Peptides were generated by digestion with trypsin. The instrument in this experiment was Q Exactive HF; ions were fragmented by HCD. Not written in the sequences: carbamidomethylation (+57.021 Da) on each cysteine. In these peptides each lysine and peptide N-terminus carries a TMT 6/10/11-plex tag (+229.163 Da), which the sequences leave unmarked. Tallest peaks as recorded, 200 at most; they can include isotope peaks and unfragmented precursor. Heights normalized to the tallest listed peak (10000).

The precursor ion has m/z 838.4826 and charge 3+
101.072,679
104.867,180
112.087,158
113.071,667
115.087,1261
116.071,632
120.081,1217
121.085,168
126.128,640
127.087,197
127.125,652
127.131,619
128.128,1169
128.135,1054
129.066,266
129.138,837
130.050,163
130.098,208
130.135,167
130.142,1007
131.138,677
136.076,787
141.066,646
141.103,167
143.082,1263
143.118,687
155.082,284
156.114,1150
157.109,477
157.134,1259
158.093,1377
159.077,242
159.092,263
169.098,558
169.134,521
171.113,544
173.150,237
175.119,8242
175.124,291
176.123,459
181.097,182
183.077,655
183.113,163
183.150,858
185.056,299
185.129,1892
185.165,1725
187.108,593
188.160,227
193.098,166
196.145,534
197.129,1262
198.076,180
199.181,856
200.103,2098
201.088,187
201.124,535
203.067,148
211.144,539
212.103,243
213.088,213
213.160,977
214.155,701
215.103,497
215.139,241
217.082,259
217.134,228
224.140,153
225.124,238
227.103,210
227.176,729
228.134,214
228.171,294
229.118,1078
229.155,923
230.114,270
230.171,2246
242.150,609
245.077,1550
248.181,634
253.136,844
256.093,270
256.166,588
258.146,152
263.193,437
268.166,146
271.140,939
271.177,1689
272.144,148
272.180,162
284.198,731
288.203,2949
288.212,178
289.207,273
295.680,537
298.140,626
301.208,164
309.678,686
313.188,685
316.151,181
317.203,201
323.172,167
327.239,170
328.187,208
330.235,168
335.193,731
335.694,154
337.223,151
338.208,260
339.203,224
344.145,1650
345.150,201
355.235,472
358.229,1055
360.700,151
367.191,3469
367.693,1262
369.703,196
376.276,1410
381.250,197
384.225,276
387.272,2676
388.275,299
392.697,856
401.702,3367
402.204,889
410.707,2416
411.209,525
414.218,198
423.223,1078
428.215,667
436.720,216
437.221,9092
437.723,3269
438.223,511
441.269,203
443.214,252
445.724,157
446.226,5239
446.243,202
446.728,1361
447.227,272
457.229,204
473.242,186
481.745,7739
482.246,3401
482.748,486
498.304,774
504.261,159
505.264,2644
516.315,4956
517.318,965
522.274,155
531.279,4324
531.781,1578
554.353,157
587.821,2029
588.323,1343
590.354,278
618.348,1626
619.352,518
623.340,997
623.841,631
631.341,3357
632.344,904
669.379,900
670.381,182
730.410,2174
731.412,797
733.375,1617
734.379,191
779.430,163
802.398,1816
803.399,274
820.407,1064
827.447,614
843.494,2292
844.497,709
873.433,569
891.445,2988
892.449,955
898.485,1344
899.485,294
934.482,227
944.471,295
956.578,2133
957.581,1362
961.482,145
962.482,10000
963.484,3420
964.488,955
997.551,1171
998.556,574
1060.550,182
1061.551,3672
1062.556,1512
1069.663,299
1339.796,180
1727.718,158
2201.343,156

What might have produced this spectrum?
- QM(+15.99)LDSAAVIAAQLLLVDEVIR, secure

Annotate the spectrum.
- 962.48: b7
- 175.12: y1
- 516.32: y4
- 1061.55: b8
- 963.48: b7 iso1
- 631.34: y5
- 891.45: b6
- 288.20: y2
- 387.27: y3
- 505.26: b2
- 843.49: y7
- 230.17: whole tag
- 730.41: y6
- 956.58: y8
- 802.40: b5-H2O
- 271.18: y2-NH3
- 344.15: internal-VDE
- 618.35: b3
- 733.38: b4
- 1062.56: b8 iso1
- 158.09: y1-NH3
- 957.58: y8 iso1
- 898.49: b7-CH4SO
- 997.55: b8-CH4SO
- 128.13: reporter ion
- 820.41: b5
- 358.23: b1
- 128.14: reporter ion
- 130.14: reporter ion
- 517.32: y4 iso1
- 892.45: b6 iso1
- 964.49: b7 iso2
- 271.14: internal-AAQ
- 632.34: y5 iso1
- 669.38: b4-CH4SO
- 129.14: reporter ion
- 731.41: y6 iso1
- 498.30: y4-H2O
- 284.20: internal-AVI
- 844.50: y7 iso1
- 313.19: internal-AQL
- 101.07: Q immonium
- 131.14: reporter ion
- 127.13: reporter ion
- 126.13: reporter ion
- 298.14: internal-LDS-H2O
- 127.13: reporter ion
- 827.45: b6-CH4SO
- 242.15: internal-AAV
- 256.17: internal-IAA
- 998.56: b8-CH4SO iso1
- 873.43: b6-H2O
- 619.35: b3 iso1
- 157.11: y1-H2O
- 355.24: internal-QLL
- 176.12: y1 iso1
- 1069.66: y9
- 388.28: y3 iso1
- 944.47: b7-H2O
- 899.49: b7-CH4SO iso1
- 590.35: a3
- 384.23: internal-IAAQ
- 803.40: b5-H2O iso1
- 289.21: y2 iso1
- 230.11: internal-SAA
- 443.21: internal-VDEV
- 212.10: internal-SAA-H2O
- 934.48: a7
- 328.19: internal-LVD
- 457.23: internal-LVDE
- 441.27: b2-CH4SO
- 345.15: internal-VDE iso1
- 734.38: b4 iso1
- 670.38: b4-CH4SO iso1
- 316.15: internal-LDS
- 1339.80: y12
- 330.24: a1
- 130.14: reporter ion
- 272.18: y2-NH3 iso1
- 112.09: R-NH3 immonium
- 554.35: b3-CH4SO
- 272.14: internal-AAQ iso1

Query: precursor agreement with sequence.
The calculated value is m/z 838.4785, and the resulting error is +4.9 ppm.

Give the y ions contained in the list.
y1, y2, y3, y4, y5, y6, y7, y8, y9 and y12.

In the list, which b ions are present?
b1, b2, b3, b4, b5, b6, b7 and b8.

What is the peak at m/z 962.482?
m/z 962.482 is identified as b7, representing the first 7 residues (QMLDSAA), charge 1+.